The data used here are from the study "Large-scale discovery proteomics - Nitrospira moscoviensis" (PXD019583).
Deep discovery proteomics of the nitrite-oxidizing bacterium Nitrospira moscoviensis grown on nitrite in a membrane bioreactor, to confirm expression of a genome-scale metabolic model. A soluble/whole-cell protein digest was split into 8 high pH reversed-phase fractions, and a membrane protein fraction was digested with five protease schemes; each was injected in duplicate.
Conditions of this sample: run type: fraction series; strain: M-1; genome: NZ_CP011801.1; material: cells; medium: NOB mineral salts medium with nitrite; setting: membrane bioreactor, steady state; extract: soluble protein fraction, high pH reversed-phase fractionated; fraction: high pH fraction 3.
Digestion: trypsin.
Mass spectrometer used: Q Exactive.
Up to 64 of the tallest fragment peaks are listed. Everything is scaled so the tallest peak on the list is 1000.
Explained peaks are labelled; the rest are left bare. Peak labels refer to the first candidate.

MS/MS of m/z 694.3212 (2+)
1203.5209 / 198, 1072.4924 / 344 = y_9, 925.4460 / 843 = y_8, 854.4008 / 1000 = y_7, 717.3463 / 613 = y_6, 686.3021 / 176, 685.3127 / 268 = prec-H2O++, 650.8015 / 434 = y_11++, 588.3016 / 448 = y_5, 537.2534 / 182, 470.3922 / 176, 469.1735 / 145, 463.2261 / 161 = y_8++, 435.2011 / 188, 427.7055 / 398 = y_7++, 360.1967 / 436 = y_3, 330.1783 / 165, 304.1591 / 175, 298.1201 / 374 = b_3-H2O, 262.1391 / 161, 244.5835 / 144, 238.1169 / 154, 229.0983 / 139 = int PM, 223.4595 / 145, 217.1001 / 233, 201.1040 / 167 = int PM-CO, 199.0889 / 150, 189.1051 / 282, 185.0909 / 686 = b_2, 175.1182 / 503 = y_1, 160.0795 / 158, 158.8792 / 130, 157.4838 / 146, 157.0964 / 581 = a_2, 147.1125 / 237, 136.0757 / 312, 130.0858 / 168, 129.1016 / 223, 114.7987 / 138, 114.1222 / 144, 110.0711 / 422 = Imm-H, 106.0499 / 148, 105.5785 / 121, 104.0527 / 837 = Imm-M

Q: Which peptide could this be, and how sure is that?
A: SPMFAHEVEGQR
ID confidence: 0.99
Not ruled out: none

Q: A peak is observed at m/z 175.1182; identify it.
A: m/z 175.1182 is labelled y_1, which refers to the last residue (R), charge 1+.

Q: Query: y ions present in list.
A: y1, y3, y5, y6, y7, y8, y9 and y11.

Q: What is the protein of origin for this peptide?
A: UTP--glucose-1-phosphate uridylyltransferase (galU, A0A0K2GG59), residues 242 to 253.

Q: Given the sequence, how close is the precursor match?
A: The deviation from the calculated m/z of 694.3248 is -5.2 ppm.